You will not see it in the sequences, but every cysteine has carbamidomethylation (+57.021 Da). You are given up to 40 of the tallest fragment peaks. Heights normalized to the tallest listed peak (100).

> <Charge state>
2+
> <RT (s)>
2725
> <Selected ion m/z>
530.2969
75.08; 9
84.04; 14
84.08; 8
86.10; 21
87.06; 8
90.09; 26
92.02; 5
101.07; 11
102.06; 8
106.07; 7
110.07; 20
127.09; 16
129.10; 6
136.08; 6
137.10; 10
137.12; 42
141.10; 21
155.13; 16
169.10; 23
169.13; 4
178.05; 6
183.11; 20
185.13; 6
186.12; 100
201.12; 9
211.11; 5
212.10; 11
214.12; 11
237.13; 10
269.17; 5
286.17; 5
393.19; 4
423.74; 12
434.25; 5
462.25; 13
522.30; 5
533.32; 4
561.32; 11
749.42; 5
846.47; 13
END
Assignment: NVPNLHVMK(+8.01)
Match confidence: very strong
PTMs: a heavy SILAC label on K9 | Molecular formula: C40[13C]6H78N12[15N]2O12S | Calculated monoisotopic mass: 1058.5786 Da | Precursor error: +0.6 ppm | Backbone bonds with an ion: 5 of 8 | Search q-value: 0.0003 | Order not fixed by the main ion series: N1-V2, N4-L5, H6-V7
Peak annotations: imm L/I 86.10, a1+ 87.06, imm H 110.07, y1-H2O+ 137.12, y1+ 155.13, a2+ 186.12, b2+ 214.12, y2+ 286.17, y7++ 423.74, internal PNLH 462.25, y4+ 522.30, internal PNLHV 561.32, y6+ 749.42, y7+ 846.47

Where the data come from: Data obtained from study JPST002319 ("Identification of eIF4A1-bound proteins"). The sample material stems from Homo sapiens. Recorded for this sample: strain: HEK293; material: cells; extract: streptavidin pulldown; silac mix: light naive cells vs heavy SBP-tagged eIF4A1-expressing cells. The proteins were cleaved with trypsin. Data acquired on Q Exactive.